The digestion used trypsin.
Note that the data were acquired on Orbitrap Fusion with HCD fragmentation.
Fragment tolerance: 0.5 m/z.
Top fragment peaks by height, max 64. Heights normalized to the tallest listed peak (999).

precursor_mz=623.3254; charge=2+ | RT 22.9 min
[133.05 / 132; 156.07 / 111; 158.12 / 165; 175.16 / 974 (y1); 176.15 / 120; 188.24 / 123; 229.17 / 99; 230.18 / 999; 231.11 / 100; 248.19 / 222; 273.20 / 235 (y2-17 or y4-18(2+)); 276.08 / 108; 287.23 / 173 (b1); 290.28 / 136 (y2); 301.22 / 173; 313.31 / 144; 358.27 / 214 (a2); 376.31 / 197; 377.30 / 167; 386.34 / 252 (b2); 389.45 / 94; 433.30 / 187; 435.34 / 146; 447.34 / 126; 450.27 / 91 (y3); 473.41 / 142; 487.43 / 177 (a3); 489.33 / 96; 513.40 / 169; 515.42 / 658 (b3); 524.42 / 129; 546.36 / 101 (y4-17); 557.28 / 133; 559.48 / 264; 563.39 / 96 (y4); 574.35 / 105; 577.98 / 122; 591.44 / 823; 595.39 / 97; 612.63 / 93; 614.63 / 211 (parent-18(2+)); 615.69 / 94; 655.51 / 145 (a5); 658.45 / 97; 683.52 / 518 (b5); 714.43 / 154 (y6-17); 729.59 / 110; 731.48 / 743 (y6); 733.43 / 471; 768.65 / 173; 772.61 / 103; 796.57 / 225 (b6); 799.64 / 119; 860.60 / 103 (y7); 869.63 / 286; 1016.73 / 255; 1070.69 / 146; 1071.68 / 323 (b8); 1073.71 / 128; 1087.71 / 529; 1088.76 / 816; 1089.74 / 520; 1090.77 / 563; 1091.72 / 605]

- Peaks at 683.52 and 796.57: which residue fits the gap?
  The residue mass of leucine or isoleucine (L/I) is 113.08, which matches the gap of 113.05.

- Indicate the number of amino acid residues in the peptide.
  Its length is 9 residues.

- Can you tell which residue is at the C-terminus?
  Arginine (R)

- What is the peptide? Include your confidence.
  [+229.1629]-GVEPALC[+57.0215]DR
Match probability: 0.99

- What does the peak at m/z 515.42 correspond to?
  Peak at m/z 515.42, assigned b3: the first 3 residues (GVE), charge 1+.

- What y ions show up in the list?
  y1, y2, y3, y4, y6 and y7.